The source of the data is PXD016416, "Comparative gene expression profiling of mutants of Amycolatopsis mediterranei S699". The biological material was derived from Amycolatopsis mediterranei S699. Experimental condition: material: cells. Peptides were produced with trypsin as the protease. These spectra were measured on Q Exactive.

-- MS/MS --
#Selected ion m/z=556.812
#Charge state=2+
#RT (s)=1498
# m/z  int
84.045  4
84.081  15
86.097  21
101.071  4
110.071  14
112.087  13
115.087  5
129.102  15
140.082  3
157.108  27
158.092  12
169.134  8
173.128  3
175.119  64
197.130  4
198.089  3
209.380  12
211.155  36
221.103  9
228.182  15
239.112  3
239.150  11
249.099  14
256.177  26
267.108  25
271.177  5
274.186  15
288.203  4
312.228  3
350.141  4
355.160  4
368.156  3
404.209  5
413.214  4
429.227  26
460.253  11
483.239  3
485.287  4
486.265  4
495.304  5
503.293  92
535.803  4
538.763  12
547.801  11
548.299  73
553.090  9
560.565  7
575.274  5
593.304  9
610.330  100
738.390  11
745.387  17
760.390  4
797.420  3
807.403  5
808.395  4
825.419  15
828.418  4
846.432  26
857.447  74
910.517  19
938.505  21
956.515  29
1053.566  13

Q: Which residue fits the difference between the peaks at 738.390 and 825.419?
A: The spacing comes out at 87.029. That corresponds to serine (S), residue mass 87.032.

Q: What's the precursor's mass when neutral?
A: 1111.609 Da [(m/z − 1.00728) × 2].

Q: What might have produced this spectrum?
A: RVPAADQSLR (confidence 99%)

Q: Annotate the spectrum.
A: 175.119 = y1, 288.203 = y2, 503.293 = y4, 760.390 = y7, 857.447 = y8, 429.227 = y8++, 956.515 = y9, 256.177 = b2, 495.304 = b5, 610.330 = b6, 738.390 = b7, 825.419 = b8, 413.214 = b8++, 938.505 = b9, 157.108 = y1-H2O, 158.092 = y1-NH3, 271.177 = y2-NH3, 485.287 = y4-H2O, 486.265 = y4-NH3, 239.150 = b2-NH3, 593.304 = b6-NH3, 807.403 = b8-H2O, 808.395 = b8-NH3, 404.209 = b8-H2O++, 228.182 = a2, 547.801 = prec-H2O++, 548.299 = prec-NH3++, 169.134 = int. VP-CO, 197.130 = int. VP, 355.160 = int. PAAD, 84.045 = imm Q-NH3, 86.097 = imm L/I, 101.071 = imm Q, 112.087 = imm R-NH3
Apparently also in the isolation window: EHTGLDGEVR [z=2] - 267.108 = b2, 274.186 = y2, 368.156 = b3, 460.253 = y4, 575.274 = y5, 745.387 = y7, 846.432 = y8